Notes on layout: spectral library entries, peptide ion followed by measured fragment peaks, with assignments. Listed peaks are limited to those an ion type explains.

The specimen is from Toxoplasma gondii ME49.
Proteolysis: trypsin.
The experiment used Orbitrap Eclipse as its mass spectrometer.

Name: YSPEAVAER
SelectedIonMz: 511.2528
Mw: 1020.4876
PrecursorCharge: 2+
Mz: [771.399, 386.204, 674.347, 545.304, 136.075, 223.108, 175.119, 474.268, 102.055, 858.424, 375.200, 377.197, 298.138, 84.044, 251.103]
intensity: [999, 900, 695, 693, 413, 291, 199, 197, 152, 133, 128, 126, 116, 108, 99]
assignment: ["y7", "y7++", "y6", "y5", "Y immonium", "a2", "y1", "y4", "E immonium", "y8", "y3", "y7-H2O++", "internal PEA", "E-H2O immonium", "b2"]
Chance of being right: 99%

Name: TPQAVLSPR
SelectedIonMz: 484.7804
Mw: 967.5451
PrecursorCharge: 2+
Mz: [86.096, 642.396, 770.451, 175.119, 434.256, 571.356, 359.201, 472.291, 753.417, 171.112]
intensity: [999, 609, 546, 482, 380, 288, 271, 248, 228, 178]
assignment: ["L/I immonium", "y6", "y7", "y1", "y8++", "y5", "y3", "y4", "y7-NH3", "a2"]
Chance of being right: 99%